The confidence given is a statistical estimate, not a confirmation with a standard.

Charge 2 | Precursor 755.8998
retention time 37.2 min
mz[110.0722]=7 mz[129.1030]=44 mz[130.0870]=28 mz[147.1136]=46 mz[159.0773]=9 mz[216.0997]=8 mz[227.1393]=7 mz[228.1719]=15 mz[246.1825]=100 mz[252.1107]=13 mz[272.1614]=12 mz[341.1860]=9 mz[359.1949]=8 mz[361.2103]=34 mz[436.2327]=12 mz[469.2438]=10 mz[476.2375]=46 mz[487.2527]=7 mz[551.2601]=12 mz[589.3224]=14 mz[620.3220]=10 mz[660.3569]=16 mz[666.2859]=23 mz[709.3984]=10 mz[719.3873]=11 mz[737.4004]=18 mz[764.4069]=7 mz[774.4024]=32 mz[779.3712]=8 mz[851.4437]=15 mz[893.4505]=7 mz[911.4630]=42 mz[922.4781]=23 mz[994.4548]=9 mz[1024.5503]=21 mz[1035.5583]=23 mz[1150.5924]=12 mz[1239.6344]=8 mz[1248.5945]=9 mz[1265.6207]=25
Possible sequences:
#1 TGLSQLHNALN(+0.98)DVK - 99%
PTMs: deamidation on N11; Cleavages seen: 12 of 13; Protein: Exocyst complex component 3 (EXOC3, O60645); Position in protein: 60-73; Protein's organism: Homo sapiens; Measured neutral mass: 1509.785 Da
Peak annotations: 110.0722: Imm-H, 129.1030: y1-H2O, 130.0870: y1-NH3, 147.1136: y1, 159.0773: b2, 216.0997: SQ internal, 228.1719: y2-H2O, 246.1825: y2, 252.1107: HN internal, 272.1614: b3, 341.1860: b4-H2O, 359.1949: b4, 361.2103: y3, 436.2327: LHNA internal, 469.2438: b5-H2O, 476.2375: y4, 487.2527: b5, 589.3224: y5, 620.3220: y11 2+, 660.3569: y6, 709.3984: a7, 719.3873: b7-H2O, 737.4004: b7, 774.4024: y7, 851.4437: b8, 893.4505: y8-H2O, 911.4630: y8, 922.4781: b9, 1024.5503: y9, 1035.5583: b10, 1150.5924: b11, 1239.6344: y11, 1248.5945: b12-NH3, 1265.6207: b12

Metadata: The origin of the sample is Homo sapiens. Enzymatic digestion was performed using trypsin. For these spectra the fragmentation method was HCD.